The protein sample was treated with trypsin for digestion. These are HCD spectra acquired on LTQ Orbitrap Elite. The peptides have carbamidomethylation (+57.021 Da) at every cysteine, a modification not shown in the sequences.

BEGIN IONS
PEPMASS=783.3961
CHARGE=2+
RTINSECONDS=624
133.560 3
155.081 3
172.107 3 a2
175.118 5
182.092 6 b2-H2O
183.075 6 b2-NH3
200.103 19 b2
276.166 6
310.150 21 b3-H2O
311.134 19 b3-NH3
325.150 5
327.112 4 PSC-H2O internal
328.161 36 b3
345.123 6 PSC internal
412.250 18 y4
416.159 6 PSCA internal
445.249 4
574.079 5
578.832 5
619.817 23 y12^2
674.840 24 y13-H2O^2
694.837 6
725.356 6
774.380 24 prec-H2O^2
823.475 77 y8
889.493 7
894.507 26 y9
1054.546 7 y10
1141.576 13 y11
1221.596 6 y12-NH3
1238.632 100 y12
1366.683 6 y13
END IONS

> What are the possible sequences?
QAQPSCAPASRPPAK
Probability correct: 0.99
Other contenders: nothing close

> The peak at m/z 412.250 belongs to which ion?
m/z 412.250 is y4: the last 4 residues (PPAK), charge 1+.

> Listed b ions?
b2 and b3.

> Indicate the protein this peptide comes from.
BCL-6 corepressor (BCOR, Q6W2J9), residues 1306 to 1320.